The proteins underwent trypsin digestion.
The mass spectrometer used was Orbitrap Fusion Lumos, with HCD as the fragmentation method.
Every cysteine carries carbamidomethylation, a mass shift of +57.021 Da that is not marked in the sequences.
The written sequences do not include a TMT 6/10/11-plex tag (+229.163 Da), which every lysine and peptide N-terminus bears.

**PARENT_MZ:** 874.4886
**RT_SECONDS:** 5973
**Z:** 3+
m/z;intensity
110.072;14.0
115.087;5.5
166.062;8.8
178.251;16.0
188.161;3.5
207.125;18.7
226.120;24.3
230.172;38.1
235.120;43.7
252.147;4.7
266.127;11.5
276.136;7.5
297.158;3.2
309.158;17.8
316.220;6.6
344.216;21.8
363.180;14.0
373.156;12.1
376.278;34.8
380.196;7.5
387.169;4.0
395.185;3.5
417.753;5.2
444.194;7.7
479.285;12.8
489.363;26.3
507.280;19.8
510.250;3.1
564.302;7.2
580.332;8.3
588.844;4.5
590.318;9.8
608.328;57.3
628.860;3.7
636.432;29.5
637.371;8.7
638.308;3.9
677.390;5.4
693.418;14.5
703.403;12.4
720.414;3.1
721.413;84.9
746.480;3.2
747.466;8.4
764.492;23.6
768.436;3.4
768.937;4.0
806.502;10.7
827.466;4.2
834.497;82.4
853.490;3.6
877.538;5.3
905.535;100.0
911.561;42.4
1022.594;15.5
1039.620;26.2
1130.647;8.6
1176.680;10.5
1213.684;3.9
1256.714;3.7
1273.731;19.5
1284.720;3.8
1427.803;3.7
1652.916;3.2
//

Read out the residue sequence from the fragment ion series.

The 3+ precursor ion, m/z 874.4886, has neutral mass 2620.444 Da.

y ions, from the C-terminus, starting at water plus a proton (19.018):
y1 376.278: +357.260 = K(+229.16)
y2 489.363: +113.085 = L/I
y3 636.432: +147.069 = F
y4 764.492: +128.060 = Q
y5 911.561: +147.069 = F
y6 1039.620: +128.059 = Q
y7 1176.680: +137.060 = H
y8 1273.731: +97.051 = P
Going from the last y ion to the whole peptide (MH+): 1347.72 = a gap, not read here

b series, read from the N-terminus, beginning at a proton (1.007):
b1 344.216: +343.209 = N with the terminal +229.16
b2 507.280: +163.064 = Y
b3 608.328: +101.048 = T
b4 721.413: +113.085 = L/I
b5 834.497: +113.084 = L/I
b6 905.535: +71.038 = A
b8 1130.647: +225.112 = possibly P + Q (order not shown)

b 1130.647 plus y 1273.731 differs from the neutral mass plus two protons by 218.08 = possibly A + M(+15.99), or M + S (order not shown)

Reading, N- to C-terminus: NYTLLA<gap 225.112><gap 218.08>PHQFQFLK (unresolved stretches are given as masses). Any L could be I.

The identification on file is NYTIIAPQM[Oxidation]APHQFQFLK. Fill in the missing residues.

Gap 225.112 -> PQ (225.111)
Gap 218.08 -> M[Oxidation]A (218.073)
Its calculated mass is 2620.424 Da, and the precursor gives 2620.444.

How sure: 99%
Peak annotations: 110.072: immonium H; 207.125: int PH-28; 226.120: int PQ; 230.172: tag ion; 235.120: int PH; 266.127: int HQ; 276.136: int QF; 297.158: int APQ; 316.220: a(1); 344.216: b(1); 363.180: int PHQ; 373.156: int PQM[Oxidation]; 376.278: y(1); 444.194: int APQM[Oxidation]; 479.285: a(2); 489.363: y(2); 507.280: b(2); 510.250: int PHQF; 580.332: a(3); 588.844: y(7)(2+); 590.318: b(3)-18; 608.328: b(3); 628.860: y(8)-17(2+); 636.432: y(3); 637.371: y(8)(2+); 638.308: int PHQFQ; 693.418: a(4); 703.403: b(4)-18; 721.413: b(4); 746.480: y(4)-18; 747.466: y(4)-17; 764.492: y(4); 806.502: a(5); 834.497: b(5); 877.538: a(6); 905.535: b(6); 911.561: y(5); 1022.594: y(6)-17; 1039.620: y(6); 1130.647: b(8); 1176.680: y(7); 1213.684: b(9)-64; 1256.714: y(8)-17; 1273.731: y(8); 1284.720: b(10)-64; 1427.803: y(10)-64; 1652.916: y(12)-64